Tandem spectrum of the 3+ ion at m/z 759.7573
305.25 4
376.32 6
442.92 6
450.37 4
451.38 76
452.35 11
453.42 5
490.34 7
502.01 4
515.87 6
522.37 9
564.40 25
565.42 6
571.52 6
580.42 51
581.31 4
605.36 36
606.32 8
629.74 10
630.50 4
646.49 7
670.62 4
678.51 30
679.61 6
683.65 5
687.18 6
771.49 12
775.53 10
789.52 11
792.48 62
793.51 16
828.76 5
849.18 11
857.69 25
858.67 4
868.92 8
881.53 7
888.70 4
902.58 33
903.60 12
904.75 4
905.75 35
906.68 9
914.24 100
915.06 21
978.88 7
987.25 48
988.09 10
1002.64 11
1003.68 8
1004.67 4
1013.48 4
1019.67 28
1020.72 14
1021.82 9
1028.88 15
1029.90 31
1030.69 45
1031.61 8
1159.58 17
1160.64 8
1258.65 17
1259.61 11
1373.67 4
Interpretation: [+304.2054]-ANDPSLQEVNLNNIK[+304.2054]
Confidence in the match: 0.99
Competing matches: none
PTMs: an iTRAQ 8-plex tag on the N-terminus and an iTRAQ 8-plex tag on K15
Calculated mass: 2276.2586 Da
Mass error: -3.7 ppm
Intensity explained: 76%
Bond coverage: 13 of 14
From protein: Tropomodulin-2 (Tmod2, P70566)
Residues: 194-208
Fragment assignments: 451.38 y1, 564.40 y2, 678.51 y3, 792.48 y4, 905.75 y5, 1019.67 y6, 376.32 b1, 490.34 b2, 605.36 b3, 789.52 b5, 902.58 b6, 1030.69 b7, 515.87 b7²⁺, 1159.58 b8, 580.42 b8²⁺, 1258.65 b9, 629.74 b9²⁺, 687.18 b10²⁺, 857.69 b13²⁺, 914.24 b14²⁺, 775.53 y4-NH3, 888.70 y5-NH3, 1002.64 y6-NH3, 771.49 b5-H2O, 571.52 b8-H2O²⁺, 452.35 y1 13C, 565.42 y2 13C, 606.32 b3 13C, 679.61 y3 13C, 793.51 y4 13C, 903.60 b6 13C, 906.68 y5 13C, 1003.68 y6-NH3 13C, 1020.72 y6 13C, 1031.61 b7 13C, 1160.64 b8 13C, 1259.61 b9 13C

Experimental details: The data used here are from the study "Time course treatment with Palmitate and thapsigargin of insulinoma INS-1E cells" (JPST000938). Organism of origin: Rattus rattus. The sample: material: INS-1E insulinoma cells; strain: INS-1E. Proteolysis was carried out with trypsin. Acquisition: CID on LTQ Orbitrap Velos. Fragment m/z values are accurate only to about 0.5.